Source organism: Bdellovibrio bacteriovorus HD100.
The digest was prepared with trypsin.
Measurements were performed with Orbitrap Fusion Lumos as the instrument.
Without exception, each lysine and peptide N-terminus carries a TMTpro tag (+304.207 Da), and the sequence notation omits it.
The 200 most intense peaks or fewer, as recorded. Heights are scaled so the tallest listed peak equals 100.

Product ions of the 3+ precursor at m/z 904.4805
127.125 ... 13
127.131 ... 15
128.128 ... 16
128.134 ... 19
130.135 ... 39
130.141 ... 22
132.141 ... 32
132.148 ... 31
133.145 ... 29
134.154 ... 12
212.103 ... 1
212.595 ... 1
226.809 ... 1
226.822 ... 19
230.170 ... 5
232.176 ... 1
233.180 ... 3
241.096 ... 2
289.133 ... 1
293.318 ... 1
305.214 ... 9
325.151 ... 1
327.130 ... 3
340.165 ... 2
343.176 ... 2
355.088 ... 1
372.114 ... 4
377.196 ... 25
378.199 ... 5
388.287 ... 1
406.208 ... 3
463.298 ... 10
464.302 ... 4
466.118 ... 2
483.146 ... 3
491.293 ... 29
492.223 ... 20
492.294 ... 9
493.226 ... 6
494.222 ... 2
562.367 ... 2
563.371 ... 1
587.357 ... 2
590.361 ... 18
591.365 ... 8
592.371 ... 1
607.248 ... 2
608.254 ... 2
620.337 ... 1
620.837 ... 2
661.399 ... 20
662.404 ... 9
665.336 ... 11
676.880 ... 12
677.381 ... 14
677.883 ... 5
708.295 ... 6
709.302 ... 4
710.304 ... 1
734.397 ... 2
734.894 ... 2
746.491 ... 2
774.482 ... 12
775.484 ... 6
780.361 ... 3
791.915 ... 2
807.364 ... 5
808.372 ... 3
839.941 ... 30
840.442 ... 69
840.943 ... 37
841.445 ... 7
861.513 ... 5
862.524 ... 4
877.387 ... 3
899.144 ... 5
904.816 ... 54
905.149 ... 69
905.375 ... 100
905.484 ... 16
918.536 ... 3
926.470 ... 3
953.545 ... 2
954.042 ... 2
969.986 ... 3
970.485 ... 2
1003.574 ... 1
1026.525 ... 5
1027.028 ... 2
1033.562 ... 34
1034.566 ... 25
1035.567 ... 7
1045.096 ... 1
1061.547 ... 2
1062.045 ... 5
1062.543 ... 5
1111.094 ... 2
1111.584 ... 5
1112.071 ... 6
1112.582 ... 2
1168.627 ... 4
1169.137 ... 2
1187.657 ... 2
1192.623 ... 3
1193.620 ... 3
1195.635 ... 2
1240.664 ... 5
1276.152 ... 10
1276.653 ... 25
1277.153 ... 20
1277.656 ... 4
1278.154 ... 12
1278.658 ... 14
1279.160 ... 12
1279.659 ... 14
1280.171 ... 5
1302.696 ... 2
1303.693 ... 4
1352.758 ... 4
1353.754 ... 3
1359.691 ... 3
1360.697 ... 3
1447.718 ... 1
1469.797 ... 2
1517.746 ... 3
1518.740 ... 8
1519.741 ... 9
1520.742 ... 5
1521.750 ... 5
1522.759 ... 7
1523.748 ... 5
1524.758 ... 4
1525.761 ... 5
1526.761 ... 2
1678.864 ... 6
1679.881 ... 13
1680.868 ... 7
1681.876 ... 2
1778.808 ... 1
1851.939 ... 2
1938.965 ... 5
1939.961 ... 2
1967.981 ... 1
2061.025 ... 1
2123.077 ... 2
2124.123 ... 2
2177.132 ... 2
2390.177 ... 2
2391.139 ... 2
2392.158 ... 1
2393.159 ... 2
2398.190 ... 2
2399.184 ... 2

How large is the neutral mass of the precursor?
2710.420 Da, calculated as (m/z − 1.00728) × 3.

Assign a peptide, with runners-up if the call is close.
WVALSGDPNDIKVTDDAMR
Conf.: 0.99

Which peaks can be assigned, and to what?
127.125 reporter, 127.131 reporter, 128.128 reporter, 128.134 reporter, 130.135 reporter, 130.141 reporter, 132.141 reporter, 132.148 reporter, 133.145 reporter, 134.154 reporter, 212.103 int PN, 289.133 y2-NH3, 305.214 whole tag, 327.130 int DPN, 377.196 y3, 378.199 y3 isotope, 463.298 a1, 464.302 a1 isotope, 491.293 b1, 492.223 y4, 492.294 b1 isotope, 493.226 y4 isotope, 562.367 a2, 563.371 a2 isotope, 590.361 b2, 591.365 b2 isotope, 592.371 b2 2nd isotope, 607.248 y5, 608.254 y5 isotope, 620.337 y8++, 620.837 y8++ isotope, 661.399 b3, 662.404 b3 isotope, 676.880 y9++, 677.381 y9++ isotope, 677.883 y9++ 2nd isotope, 708.295 y6, 709.302 y6 isotope, 710.304 y6 2nd isotope, 734.397 y10++, 734.894 y10++ isotope, 746.491 a4, 774.482 b4, 775.484 b4 isotope, 807.364 y7, 808.372 y7 isotope, 839.941 y12++, 861.513 b5, 862.524 b5 isotope, 918.536 b6, 1033.562 b7, 1034.566 b7 isotope, 1035.567 b7 2nd isotope, 1061.547 y17++, 1062.045 y17++ isotope, 1062.543 y17++ 2nd isotope, 1352.758 y9, 1353.754 y9 isotope, 1359.691 b10, 1360.697 b10 isotope, 1678.864 y12